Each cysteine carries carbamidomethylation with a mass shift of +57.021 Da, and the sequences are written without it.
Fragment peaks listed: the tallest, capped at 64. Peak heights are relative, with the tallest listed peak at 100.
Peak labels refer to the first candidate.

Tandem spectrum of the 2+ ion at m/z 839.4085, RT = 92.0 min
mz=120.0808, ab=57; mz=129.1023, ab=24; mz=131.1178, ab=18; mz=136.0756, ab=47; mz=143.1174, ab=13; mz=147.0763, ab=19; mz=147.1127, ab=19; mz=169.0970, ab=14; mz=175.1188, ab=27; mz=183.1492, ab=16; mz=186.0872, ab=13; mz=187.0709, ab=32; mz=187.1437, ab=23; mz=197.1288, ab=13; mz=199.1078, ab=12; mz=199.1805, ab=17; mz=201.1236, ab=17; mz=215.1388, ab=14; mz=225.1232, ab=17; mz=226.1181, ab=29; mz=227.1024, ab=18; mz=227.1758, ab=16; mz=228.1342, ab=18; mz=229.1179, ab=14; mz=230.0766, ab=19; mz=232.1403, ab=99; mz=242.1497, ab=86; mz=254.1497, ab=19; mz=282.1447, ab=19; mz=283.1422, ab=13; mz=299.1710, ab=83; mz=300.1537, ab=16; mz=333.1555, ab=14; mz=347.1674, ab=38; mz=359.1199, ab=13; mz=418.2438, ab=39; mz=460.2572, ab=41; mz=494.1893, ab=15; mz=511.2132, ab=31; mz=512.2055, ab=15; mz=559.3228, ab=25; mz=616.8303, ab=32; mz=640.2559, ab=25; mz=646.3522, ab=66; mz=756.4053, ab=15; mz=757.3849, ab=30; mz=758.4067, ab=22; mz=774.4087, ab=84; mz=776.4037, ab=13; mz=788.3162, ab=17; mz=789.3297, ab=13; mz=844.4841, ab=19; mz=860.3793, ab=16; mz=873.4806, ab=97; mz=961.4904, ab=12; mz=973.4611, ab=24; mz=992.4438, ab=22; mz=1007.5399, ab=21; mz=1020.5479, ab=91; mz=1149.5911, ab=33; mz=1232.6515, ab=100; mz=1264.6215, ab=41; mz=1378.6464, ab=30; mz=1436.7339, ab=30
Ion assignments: {"232.1403": "y2", "873.4806": "y8", "1020.5479": "y9", "774.4087": "y7", "646.3522": "y6", "120.0808": "immonium F", "1264.6215": "y11", "460.2572": "y4", "347.1674": "y3", "1149.5911": "y10", "187.0709": "b2", "511.2132": "b5-H2O", "1378.6464": "y12", "757.3849": "y7-NH3", "175.1188": "y1", "640.2559": "b6-H2O", "559.3228": "y5", "230.0766": "int. ND", "282.1447": "b3-H2O", "228.1342": "int. LN", "201.1236": "int. ID-CO", "788.3162": "b7-NH3", "300.1537": "b3", "512.2055": "b5-NH3", "756.4053": "y7-H2O", "229.1179": "int. ID", "359.1199": "int. NDE"}
First choice: EGLNDEFVQSVIDGR
How sure: secure
Modifications: none
Formula: C71H112N20O27
Theoretical neutral mass: 1676.8006 Da
Cleavages seen: 13 of 14
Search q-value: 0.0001
Protein match: Polysaccharide biosynthesis family protein (GL50803_009087, A8B965)
Protein positions: 144-158
Protein's organism: Giardia intestinalis
Measured neutral mass: 1676.802 Da

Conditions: Biological source: Giardia lamblia ATCC 50803. Sample details: material: trophozoite cells; medium: TYI-S-33; strain: WB-C6; genotype: parental, metronidazole sensitive. The digestion used trypsin. Instrument: Q Exactive Plus, HCD.